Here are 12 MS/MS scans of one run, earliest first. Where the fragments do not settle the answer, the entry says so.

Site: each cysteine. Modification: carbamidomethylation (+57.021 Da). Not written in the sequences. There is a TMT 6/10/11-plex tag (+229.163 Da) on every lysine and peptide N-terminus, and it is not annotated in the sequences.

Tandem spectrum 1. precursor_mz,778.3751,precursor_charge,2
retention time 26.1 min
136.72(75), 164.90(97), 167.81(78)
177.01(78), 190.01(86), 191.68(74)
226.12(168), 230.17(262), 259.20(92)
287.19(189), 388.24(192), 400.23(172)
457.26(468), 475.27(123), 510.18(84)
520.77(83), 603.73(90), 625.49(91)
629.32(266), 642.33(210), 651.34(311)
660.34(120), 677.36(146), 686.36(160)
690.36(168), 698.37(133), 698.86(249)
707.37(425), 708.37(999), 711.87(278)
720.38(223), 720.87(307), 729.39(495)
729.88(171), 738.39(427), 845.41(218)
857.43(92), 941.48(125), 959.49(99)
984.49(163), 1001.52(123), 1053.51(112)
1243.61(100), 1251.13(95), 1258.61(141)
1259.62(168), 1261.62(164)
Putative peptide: GTS[Phospho]PSSSSRPQR
Match confidence: 75%
Annotation: 230.17 tag ion; 259.20 a1; 287.19 b1; 388.24 b2; 400.23 y3; 457.26 b3-98; 642.33 b11-98^2+; 729.39 p-98^2+; 984.49 y9-17; 1001.52 y9

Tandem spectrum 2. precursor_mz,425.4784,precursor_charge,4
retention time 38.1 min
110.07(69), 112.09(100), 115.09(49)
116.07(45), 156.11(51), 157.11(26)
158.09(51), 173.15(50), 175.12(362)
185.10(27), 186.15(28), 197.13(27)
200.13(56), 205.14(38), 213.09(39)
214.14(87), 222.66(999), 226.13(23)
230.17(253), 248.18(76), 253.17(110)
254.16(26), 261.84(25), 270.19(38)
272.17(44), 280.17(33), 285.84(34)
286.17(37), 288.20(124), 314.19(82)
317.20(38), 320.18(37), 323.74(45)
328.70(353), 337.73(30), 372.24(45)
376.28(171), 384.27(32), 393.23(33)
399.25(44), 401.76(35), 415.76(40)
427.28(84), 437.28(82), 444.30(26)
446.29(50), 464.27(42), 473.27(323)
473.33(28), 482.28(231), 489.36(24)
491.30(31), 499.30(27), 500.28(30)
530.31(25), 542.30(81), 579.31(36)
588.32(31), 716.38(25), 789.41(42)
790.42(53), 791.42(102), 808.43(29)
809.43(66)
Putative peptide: SKS[Phospho]SDPDLRR
Match confidence: 70%
Not ruled out: SKSS[Phospho]DPDLRR - 25%
The site of the modification is ambiguous.
Taxon: Homo sapiens
Annotation for the first candidate: 112.09 imm R-17; 157.11 y1-18; 158.09 y1-17; 175.12 y1; 213.09 internal DP; 214.14 y3-17^2+; 222.66 y3^2+; 230.17 tag ion; 270.19 internal LR; 280.17 y4^2+; 314.19 y2-17; 317.20 b1; 320.18 y5-17^2+; 328.70 y5^2+; 337.73 b2^2+; 372.24 b3-98^2+; 415.76 b4-98^2+; 427.28 y3-17; 444.30 y3; 473.27 b5-98^2+; 542.30 y4-17; 579.31 b7-98^2+

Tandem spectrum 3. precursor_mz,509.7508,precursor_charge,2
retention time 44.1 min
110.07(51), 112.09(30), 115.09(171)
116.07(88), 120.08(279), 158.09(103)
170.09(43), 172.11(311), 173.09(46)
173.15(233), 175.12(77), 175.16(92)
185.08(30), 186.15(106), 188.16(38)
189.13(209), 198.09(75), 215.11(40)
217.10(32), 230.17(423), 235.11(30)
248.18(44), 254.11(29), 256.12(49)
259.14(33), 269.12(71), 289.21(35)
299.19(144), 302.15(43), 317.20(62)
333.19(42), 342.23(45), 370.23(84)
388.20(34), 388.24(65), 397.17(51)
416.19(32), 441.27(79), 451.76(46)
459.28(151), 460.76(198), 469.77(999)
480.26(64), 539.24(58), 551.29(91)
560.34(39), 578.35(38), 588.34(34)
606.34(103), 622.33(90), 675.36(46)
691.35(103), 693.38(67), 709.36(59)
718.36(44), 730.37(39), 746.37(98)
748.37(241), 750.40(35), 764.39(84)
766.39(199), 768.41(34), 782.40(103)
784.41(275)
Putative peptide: S[Phospho]AAYAAR
Match confidence: 90%
Modifications: phosphorylation on S1
Chemical formula: C38[13C]4H69N11[15N]O15P
Annotation: 112.09 imm R-17; 158.09 y1-17; 175.12 y1; 230.17 tag ion; 370.23 b2-98; 397.17 b1; 441.27 b3-98; 460.76 p-98^2+; 480.26 y4; 539.24 b3; 551.29 y5; 622.33 y6; 675.36 b5-98

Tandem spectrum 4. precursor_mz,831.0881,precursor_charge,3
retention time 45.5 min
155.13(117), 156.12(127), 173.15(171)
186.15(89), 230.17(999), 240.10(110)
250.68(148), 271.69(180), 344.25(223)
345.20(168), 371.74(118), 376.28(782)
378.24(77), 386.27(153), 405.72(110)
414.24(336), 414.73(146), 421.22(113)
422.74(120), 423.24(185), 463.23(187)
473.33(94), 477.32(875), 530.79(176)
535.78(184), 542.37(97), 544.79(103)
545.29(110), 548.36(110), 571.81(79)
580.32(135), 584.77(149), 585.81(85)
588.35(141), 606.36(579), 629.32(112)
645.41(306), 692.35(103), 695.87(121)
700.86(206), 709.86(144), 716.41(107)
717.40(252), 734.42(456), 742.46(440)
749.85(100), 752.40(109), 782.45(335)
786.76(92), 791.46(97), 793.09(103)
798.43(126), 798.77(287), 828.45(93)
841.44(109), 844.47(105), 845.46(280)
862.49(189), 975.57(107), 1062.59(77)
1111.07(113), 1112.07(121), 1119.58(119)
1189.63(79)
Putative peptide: RRS[Phospho]TDSSSVSGSLQQETK
Match confidence: 40%
Not ruled out: RRSTDSSS[Phospho]VSGSLQQETK - 20%; RRSTDSS[Phospho]SVSGSLQQETK - 15%; RRST[Phospho]DSSSVSGSLQQETK - 10%
The site of the modification is ambiguous.
Taxon: Homo sapiens
Annotation for the first candidate: 230.17 tag ion; 271.69 b2^2+; 376.28 y1; 386.27 b1; 414.24 b5-98^2+; 422.74 y5-18^2+; 463.23 b5^2+; 477.32 y2; 542.37 b2; 544.79 b8-98^2+; 545.29 b8-98^2+ isotope; 584.77 b8-18^2+; 588.35 y3-18; 606.36 y3; 692.35 b3-17; 709.86 b12-98^2+; 716.41 y4-18; 717.40 y4-17; 734.42 y4; 749.85 b12-18^2+; 798.43 p-98^3+; 798.77 p-98^3+ isotope; 844.47 y5-18; 845.46 y5-17; 862.49 y5; 975.57 y6; 1062.59 y7; 1189.63 y9-17

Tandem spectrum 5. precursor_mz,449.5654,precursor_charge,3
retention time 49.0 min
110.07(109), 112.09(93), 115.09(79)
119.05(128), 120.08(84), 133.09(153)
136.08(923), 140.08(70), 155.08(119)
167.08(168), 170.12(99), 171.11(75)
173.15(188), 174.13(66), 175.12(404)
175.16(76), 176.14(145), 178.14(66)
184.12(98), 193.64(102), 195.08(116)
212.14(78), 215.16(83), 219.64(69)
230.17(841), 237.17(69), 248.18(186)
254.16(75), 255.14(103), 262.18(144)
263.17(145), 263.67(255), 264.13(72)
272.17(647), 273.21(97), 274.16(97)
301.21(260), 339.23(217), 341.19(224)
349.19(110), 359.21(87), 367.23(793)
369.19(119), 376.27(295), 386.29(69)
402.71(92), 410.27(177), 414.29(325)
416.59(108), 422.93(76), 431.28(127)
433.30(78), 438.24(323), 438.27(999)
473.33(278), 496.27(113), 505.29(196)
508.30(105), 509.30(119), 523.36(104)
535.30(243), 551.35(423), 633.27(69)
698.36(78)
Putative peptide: HALYPPS[Phospho]PR
Match confidence: 99%
Modifications: phosphorylation on S7
Chemical formula: C56[13C]4H93N15[15N]O17P
Taxon: Homo sapiens
Annotation: 110.07 imm H; 112.09 imm R-17; 136.08 imm Y; 175.12 y1; 184.12 b1^2+; 219.64 b2^2+; 230.17 tag ion; 254.16 y2-18; 255.14 y2-17; 272.17 y2; 339.23 a1; 341.19 y3-98; 367.23 b1; 410.27 a2; 438.24 y4-98; 438.27 b2; 523.36 a3; 535.30 y5-98; 551.35 b3; 633.27 y5; 698.36 y6-98

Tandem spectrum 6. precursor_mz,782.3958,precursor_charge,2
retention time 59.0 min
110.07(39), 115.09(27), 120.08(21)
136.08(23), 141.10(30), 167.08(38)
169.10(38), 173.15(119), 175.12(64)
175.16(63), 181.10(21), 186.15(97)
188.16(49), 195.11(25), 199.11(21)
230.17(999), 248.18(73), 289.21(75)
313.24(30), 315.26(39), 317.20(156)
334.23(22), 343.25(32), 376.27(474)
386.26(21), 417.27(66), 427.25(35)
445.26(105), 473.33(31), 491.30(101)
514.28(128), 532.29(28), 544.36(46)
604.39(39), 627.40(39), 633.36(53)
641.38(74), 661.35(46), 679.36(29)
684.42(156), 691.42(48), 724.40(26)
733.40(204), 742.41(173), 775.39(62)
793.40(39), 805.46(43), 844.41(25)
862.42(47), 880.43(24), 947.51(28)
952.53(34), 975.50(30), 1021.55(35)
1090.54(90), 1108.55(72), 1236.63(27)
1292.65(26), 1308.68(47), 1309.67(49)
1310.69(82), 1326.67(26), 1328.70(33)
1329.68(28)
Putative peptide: SQS[Phospho]FNSIDK
Match confidence: 99%
Modifications: phosphorylation on S3
Chemical formula: C59[13C]8H109N14[15N]2O24P
Taxon: Homo sapiens
Annotation: 120.08 imm F; 230.17 tag ion; 289.21 a1; 317.20 b1; 376.27 y1; 417.27 a2; 427.25 b2-18; 445.26 b2; 491.30 y2; 514.28 b3-98; 604.39 y3; 661.35 b4-98; 691.42 y4; 733.40 p-98^2+; 775.39 b5-98; 805.46 y5; 862.42 b6-98; 952.53 y6; 975.50 b7-98; 1021.55 y7-98; 1090.54 b8-98

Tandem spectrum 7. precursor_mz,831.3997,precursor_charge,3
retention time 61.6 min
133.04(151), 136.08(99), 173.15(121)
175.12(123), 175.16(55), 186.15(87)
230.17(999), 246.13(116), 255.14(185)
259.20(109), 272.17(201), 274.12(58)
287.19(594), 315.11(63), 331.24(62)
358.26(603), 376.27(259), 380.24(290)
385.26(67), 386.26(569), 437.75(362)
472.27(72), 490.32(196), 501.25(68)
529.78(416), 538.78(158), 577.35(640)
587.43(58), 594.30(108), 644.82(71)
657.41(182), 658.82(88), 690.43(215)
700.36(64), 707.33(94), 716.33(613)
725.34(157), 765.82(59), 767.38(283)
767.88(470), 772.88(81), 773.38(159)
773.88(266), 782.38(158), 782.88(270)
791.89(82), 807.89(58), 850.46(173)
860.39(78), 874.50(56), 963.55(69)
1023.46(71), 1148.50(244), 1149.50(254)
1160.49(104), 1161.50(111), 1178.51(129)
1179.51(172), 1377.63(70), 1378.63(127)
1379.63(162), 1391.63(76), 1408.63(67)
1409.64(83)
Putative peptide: KGDDS[Phospho]DEEDLCISNK
Match confidence: 99%
Modifications: phosphorylation on S5
Chemical formula: C91[13C]12H170N22[15N]3O41PS
Taxon: Homo sapiens
Annotation: 133.04 imm C(cam); 230.17 tag ion; 358.26 y1-18; 376.27 y1; 380.24 b3^2+; 437.75 b4^2+; 472.27 b5-98^2+; 490.32 y2; 529.78 b6-98^2+; 577.35 y3; 587.43 b1; 594.30 b7-98^2+; 658.82 b8-98^2+; 690.43 y4; 716.33 b9-98^2+; 772.88 b10-98^2+; 850.46 y5; 874.50 b4; 963.55 y6

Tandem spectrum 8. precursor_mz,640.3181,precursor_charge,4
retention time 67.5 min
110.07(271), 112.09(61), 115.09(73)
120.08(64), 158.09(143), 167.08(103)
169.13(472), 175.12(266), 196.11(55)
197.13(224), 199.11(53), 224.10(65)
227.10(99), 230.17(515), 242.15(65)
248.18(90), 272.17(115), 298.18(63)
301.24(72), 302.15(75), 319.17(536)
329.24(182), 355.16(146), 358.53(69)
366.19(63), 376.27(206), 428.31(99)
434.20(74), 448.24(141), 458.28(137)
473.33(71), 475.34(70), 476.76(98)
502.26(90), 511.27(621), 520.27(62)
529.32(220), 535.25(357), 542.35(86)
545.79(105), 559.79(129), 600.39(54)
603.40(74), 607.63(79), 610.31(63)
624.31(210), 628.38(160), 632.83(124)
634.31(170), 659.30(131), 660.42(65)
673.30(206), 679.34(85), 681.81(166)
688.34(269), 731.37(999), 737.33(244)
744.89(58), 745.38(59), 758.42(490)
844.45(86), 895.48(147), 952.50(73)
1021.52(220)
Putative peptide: VVNTDHGS[Phospho]PEQLQIPVTDSGR
Match confidence: 99%
Modifications: phosphorylation on S8
Chemical formula: C102[13C]4H174N30[15N]O40P
Taxon: Homo sapiens
Annotation: 110.07 imm H; 112.09 imm R-17; 158.09 y1-17; 169.13 internal PV-28; 175.12 y1; 197.13 internal PV; 199.11 internal PE-28; 227.10 internal PE; 230.17 tag ion; 242.15 internal QL; 298.18 internal PVT; 301.24 a1; 302.15 y3-17; 319.17 y3; 329.24 b1; 355.16 internal PEQ; 366.19 y7^2+; 428.31 b2; 434.20 y4; 448.24 b6^2+; 476.76 b7^2+; 511.27 b8-98^2+; 535.25 y5; 542.35 b3; 559.79 b9-98^2+; 624.31 b10-98^2+; 634.31 y6; 673.30 b10^2+; 688.34 b11-98^2+; 731.37 y7; 737.33 b11^2+; 744.89 b12-98^2+; 745.38 b12-98^2+ isotope; 758.42 b5; 844.45 y8; 895.48 b6; 952.50 b7; 1021.52 b8-98

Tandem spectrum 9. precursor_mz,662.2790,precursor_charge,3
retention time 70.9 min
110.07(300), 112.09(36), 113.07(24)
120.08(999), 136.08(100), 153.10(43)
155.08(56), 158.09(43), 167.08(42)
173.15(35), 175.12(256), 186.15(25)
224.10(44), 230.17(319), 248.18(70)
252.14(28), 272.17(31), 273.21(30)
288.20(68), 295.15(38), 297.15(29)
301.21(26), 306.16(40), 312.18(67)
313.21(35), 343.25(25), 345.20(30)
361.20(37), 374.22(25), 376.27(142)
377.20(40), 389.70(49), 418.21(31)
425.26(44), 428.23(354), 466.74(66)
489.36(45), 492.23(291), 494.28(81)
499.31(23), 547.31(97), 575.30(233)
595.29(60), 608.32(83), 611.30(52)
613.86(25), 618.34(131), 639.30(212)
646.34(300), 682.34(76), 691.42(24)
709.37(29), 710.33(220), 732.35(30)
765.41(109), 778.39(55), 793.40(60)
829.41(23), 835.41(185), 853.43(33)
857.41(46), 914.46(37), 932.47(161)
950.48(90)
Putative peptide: M[Oxidation]DFAFPGS[Phospho]TNS[Phospho]LHR
Match confidence: 95%
Modifications: oxidation on M1, phosphorylation on S8 and phosphorylation on S11
Chemical formula: C77[13C]4H124N21[15N]O30P2S
Taxon: Homo sapiens
Annotation: 110.07 imm H; 112.09 imm R-17; 120.08 imm F; 155.08 internal PG; 158.09 y1-17; 175.12 y1; 230.17 tag ion; 295.15 y2-17; 312.18 y2; 377.20 b1; 425.26 y3; 428.23 b2-64; 492.23 b2; 494.28 y4-98; 575.30 b3-64; 608.32 y5-98; 611.30 a3; 639.30 b3; 646.34 b4-64; 682.34 a4; 709.37 y6-98; 710.33 b4; 793.40 b5-64; 829.41 a5; 857.41 b5

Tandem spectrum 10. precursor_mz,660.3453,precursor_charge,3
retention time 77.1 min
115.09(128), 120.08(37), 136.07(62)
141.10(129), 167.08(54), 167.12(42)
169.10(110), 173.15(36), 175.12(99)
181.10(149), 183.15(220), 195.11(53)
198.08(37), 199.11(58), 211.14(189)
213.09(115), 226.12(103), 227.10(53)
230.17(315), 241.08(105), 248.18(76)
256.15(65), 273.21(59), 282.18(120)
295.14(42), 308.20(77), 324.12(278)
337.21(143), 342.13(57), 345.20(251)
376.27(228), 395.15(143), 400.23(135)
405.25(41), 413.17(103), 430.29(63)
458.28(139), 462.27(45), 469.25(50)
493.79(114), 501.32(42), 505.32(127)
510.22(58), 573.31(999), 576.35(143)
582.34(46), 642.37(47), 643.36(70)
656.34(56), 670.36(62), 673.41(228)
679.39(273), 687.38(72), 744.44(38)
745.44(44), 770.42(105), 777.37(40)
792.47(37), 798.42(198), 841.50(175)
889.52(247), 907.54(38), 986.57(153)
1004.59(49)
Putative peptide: DLDPQPPPLPLS[Phospho]PQR
Match confidence: 99%
Modifications: phosphorylation on S12
Chemical formula: C83[13C]4H141N21[15N]O28P
Taxon: Homo sapiens
Annotation: 175.12 y1; 230.17 tag ion; 308.20 internal PPL; 345.20 b1; 400.23 y3; 405.25 internal PPPL; 430.29 a2; 458.28 b2; 469.25 y4-98; 493.79 y9-98^2+; 573.31 b3; 582.34 y5-98; 642.37 a4; 670.36 b4; 679.39 y6-98; 770.42 a5; 777.37 y6; 792.47 y7-98; 798.42 b5; 889.52 y8-98; 986.57 y9-98

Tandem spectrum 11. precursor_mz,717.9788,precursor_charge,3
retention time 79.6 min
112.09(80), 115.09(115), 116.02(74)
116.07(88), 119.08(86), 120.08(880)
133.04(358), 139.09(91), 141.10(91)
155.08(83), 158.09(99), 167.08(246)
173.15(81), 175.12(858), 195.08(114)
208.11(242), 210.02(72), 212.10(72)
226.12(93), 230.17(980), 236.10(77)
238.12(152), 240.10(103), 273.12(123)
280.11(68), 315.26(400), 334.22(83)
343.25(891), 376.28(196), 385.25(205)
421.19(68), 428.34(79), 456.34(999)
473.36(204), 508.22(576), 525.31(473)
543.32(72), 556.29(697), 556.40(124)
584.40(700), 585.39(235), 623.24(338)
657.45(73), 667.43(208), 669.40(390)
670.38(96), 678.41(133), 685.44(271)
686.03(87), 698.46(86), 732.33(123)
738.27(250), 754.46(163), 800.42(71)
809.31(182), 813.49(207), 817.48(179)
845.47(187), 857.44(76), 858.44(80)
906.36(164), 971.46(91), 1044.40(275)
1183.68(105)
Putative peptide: LLQTCFSS[Phospho]PADDSMDR
Match confidence: 75%
Not ruled out: LLQTCFS[Phospho]SPADDSMDR - 25%
The site of the modification is ambiguous.
Taxon: Homo sapiens
Annotation for the first candidate: 112.09 imm R-17; 120.08 imm F; 133.04 imm C(cam); 158.09 y1-17; 175.12 y1; 230.17 tag ion; 273.12 y2-17; 315.26 a1; 343.25 b1; 421.19 y3; 428.34 a2; 456.34 b2; 508.22 y4; 556.40 a3; 584.40 b3; 623.24 y5; 657.45 a4; 667.43 b4-18; 685.44 b4; 738.27 y6; 809.31 y7; 817.48 a5; 845.47 b5; 906.36 y8

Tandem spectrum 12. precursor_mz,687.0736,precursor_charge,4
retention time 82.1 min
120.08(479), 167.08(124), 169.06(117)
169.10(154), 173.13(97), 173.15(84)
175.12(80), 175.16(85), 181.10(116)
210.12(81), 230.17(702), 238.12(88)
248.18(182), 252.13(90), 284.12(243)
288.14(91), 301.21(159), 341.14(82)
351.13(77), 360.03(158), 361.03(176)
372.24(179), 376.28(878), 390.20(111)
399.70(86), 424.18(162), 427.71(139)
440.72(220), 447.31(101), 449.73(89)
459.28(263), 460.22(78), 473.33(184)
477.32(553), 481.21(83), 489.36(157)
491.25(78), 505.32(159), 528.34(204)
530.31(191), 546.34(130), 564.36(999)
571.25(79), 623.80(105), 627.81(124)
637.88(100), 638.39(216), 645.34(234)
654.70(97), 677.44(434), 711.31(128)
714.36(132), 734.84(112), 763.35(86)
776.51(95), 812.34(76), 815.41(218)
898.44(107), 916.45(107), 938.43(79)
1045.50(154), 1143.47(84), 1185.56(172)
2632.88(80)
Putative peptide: AASADS[Phospho]TTEGT[Phospho]PADGFTVLSTK
Match confidence: 75%
Not ruled out: AASADST[Phospho]TEGT[Phospho]PADGFTVLSTK - 10%; AASADS[Phospho]TTEGTPADGFT[Phospho]VLSTK - 5%; AASADSTT[Phospho]EGT[Phospho]PADGFTVLSTK - 5%
The site of the modification is ambiguous.
Taxon: Homo sapiens
Annotation for the first candidate: 120.08 imm F; 169.10 internal PA; 230.17 tag ion; 284.12 internal PAD; 301.21 b1; 341.14 internal PADG; 372.24 b2; 376.28 y1; 459.28 b3; 477.32 y2; 530.31 b4; 546.34 y3-18; 564.36 y3; 645.34 b5; 677.44 y4; 714.36 b6-98; 776.51 y5; 812.34 b6; 815.41 b7-98; 916.45 b8-98; 1045.50 b9-98; 1143.47 b9

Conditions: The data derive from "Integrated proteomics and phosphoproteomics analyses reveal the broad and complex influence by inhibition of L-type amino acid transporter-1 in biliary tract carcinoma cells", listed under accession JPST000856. Species: Homo sapiens. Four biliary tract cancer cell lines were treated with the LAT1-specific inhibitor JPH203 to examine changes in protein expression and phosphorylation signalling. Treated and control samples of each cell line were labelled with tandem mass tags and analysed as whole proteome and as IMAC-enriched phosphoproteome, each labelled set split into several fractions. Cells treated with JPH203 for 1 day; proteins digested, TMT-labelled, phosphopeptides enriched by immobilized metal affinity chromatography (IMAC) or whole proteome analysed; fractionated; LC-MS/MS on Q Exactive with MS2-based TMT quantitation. Sample details: strain: HuCCT1; material: biliary tract cancer cells; extract: IMAC phosphopeptide enrichment. Digestion protease: trypsin. Data acquired on Q Exactive.